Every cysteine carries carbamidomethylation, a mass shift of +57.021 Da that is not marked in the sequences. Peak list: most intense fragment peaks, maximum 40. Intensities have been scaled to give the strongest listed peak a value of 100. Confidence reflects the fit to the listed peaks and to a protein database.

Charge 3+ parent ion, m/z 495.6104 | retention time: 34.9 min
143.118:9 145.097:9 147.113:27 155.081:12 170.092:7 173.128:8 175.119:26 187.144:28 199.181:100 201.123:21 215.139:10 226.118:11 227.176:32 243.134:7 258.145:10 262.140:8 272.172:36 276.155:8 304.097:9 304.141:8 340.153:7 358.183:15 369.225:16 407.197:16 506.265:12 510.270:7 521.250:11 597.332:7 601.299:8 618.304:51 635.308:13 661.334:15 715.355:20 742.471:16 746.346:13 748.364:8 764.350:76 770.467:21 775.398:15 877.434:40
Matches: {"RFKIPGAPPASMGR": 0.90}
Modified residues: none
Monoisotopic mass: 1483.8082 Da
Matched intensity: 21%
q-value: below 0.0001
Source protein: Rab GDP dissociation inhibitor beta (GDI2, P50397)
Position in protein: 55-68
Residues the ladder does not order: R1-A7, A10-G13
Peaks accounted for: y1 175.119; y7++ 358.183; y5 521.250; y6 618.304; y7 715.355; a7 742.471; b7 770.467

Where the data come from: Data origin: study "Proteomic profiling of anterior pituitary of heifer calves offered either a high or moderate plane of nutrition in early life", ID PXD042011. Derived from Bos taurus. Sample conditions: material: anterior pituitary; time: 21 weeks of age. Proteins were digested with trypsin. The mass spectrometer used was Q Exactive HF, with HCD as the fragmentation method.